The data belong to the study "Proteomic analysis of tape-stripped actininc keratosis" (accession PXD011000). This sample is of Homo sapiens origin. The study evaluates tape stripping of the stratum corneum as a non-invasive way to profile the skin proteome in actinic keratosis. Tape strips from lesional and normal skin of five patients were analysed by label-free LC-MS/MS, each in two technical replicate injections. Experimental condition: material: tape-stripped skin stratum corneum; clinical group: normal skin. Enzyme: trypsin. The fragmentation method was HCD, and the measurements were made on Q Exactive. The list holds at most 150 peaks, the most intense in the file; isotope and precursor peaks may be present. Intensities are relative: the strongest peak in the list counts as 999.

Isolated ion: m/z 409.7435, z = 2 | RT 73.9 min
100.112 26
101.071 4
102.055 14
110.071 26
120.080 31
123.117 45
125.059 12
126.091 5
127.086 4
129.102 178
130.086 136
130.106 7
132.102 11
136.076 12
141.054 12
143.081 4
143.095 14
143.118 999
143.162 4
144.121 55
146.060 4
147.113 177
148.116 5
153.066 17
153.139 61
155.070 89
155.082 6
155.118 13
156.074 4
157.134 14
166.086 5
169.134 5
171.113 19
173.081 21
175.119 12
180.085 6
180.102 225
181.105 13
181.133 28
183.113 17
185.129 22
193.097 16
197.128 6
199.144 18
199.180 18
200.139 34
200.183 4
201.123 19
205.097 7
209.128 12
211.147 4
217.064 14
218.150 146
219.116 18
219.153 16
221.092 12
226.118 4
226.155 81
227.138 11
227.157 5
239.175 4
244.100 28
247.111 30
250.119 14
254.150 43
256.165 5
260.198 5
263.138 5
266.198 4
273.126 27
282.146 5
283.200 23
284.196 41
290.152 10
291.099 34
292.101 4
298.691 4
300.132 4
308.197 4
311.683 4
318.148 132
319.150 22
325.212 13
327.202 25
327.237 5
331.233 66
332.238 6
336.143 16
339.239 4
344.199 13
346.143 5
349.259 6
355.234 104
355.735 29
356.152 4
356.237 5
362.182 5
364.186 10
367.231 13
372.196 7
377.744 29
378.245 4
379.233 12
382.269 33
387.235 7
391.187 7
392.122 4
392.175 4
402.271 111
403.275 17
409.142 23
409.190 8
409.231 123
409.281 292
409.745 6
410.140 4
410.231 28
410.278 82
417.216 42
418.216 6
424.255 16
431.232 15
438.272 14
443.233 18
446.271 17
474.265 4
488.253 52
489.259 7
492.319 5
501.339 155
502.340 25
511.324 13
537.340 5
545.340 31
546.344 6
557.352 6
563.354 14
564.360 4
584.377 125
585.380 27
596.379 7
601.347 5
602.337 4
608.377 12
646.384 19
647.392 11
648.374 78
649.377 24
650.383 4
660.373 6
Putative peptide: (+57.02)-LM(+15.99)VALAK (90%)
Modified residues: carbamidomethylation on the N-terminus and oxidation on M2 | Theoretical neutral mass: 817.4732 Da | Precursor error: -0.9 ppm | Bond coverage: 6 of 6
Peak identities:
143.118 → a1
129.102 → y1-18
147.113 → y1
501.339 → y5
218.150 → y2
130.086 → y1-17
318.148 → b2
584.377 → y6-64
402.271 → y4
355.234 → int VALA
648.374 → y6
331.233 → y3
144.121 → a1 iso1
488.253 → b4
254.150 → b2-64
417.216 → b3
284.196 → int VAL
200.139 → y2-18
247.111 → int M(+15.99)V
377.744 → precursor-64^2
585.380 → y6-64 iso1
502.340 → y5 iso1
649.377 → y6 iso1
185.129 → int AL
319.150 → b2 iso1
171.113 → b1
201.123 → y2-17
219.116 → int M(+15.99)V-28
403.275 → y4 iso1
424.255 → b4-64
219.153 → y2 iso1
431.232 → int M(+15.99)VAL
157.134 → int AL-28
608.377 → b6-64
290.152 → a2
489.259 → b4 iso1
130.106 → y1-18 iso1
418.216 → b3 iso1
409.745 → precursor^2
332.238 → y3 iso1
356.237 → int VALA iso1
256.165 → int ALA
537.340 → b5-64
148.116 → y1 iso1
650.383 → y6 iso2
378.245 → precursor-64^2 iso1